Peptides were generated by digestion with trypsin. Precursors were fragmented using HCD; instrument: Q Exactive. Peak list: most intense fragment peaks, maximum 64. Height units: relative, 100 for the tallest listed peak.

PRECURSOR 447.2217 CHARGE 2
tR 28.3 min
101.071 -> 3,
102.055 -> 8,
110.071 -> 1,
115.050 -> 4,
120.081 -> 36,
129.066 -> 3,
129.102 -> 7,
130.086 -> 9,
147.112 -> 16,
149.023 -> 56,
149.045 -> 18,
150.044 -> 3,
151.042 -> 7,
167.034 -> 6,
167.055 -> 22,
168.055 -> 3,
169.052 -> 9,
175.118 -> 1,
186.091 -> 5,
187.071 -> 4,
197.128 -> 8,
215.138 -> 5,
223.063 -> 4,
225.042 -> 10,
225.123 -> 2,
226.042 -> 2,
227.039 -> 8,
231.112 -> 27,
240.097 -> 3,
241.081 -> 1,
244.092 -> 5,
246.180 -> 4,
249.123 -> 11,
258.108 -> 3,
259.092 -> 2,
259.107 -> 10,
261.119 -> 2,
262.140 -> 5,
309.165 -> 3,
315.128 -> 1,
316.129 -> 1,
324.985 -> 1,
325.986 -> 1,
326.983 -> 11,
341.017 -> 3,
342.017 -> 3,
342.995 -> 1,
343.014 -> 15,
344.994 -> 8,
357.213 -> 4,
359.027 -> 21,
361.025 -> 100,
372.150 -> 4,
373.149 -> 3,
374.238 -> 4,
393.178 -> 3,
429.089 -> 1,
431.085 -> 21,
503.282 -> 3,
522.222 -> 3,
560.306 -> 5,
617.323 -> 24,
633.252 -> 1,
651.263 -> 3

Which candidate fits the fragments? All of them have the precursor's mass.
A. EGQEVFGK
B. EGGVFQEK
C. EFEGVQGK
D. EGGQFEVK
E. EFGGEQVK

Answer: E
Matches (b and y ions) = 3 for A, 3 for B, 3 for C, 5 for D and 7 for E.

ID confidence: 99%
Assignments:
y1 147.11
y2 246.18
y3 374.24
y4 503.28
y5 560.31
y6 617.32
y6++ 309.17
y1-H2O 129.10
y1-NH3 130.09
y3-NH3 357.21
b2-H2O 259.11
b3-H2O 316.13
b4-H2O 373.15
a1 102.06
a2 249.12
internal-GGE 244.09
internal-GEQ 315.13
internal-GGEQ 372.15
Imm-Q 101.07
Imm-F 120.08